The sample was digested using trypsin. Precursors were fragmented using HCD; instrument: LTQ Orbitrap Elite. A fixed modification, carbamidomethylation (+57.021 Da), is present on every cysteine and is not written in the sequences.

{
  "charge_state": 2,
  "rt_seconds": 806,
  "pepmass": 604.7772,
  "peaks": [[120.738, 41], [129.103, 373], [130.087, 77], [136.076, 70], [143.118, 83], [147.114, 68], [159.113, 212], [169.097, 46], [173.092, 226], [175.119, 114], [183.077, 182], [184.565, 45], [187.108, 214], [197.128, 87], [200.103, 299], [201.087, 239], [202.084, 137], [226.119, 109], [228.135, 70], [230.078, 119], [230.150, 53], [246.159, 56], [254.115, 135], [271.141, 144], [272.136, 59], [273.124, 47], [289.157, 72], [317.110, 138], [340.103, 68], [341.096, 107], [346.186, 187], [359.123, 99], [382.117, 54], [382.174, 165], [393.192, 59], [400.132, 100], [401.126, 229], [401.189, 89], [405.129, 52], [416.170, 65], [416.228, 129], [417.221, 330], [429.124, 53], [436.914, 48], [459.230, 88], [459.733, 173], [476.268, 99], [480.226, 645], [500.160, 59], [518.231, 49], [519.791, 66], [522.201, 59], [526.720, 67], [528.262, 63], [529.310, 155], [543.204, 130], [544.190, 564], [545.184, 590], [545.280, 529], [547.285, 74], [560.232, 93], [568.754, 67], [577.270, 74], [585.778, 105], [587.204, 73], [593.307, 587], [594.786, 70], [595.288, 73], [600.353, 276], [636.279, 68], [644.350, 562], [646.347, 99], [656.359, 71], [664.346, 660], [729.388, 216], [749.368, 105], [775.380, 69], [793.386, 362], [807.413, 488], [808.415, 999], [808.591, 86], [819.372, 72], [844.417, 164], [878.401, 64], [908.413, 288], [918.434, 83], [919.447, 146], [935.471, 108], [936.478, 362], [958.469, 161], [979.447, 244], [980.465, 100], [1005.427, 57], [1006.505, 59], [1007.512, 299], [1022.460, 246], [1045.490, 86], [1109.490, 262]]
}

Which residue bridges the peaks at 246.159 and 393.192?
Delta = 147.033; match: methionine (M) with oxidation (residue mass 147.035).

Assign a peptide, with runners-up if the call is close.
VSNDEAISM[Oxidation]AR
Estimated confidence: 0.90

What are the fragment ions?
y6 664.346
y4 480.226
y5 593.307
y7 793.386
y8 908.413
y10 1109.490
y9 1022.460
y7-CH4SO 729.388
b2 187.108
a2 159.113
y8-CH4SO 844.417
y5-CH4SO 529.310
internal-SND 317.110
y4-CH4SO 416.228
y1 175.119
internal-NDE 359.123
y10-CH4SO 1045.490
y7-H2O 775.380
y3 393.192
y9-NH3 1005.427
y2 246.159
b2-H2O 169.097

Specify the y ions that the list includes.
y1, y2, y3, y4, y5, y6, y7, y8, y9 and y10.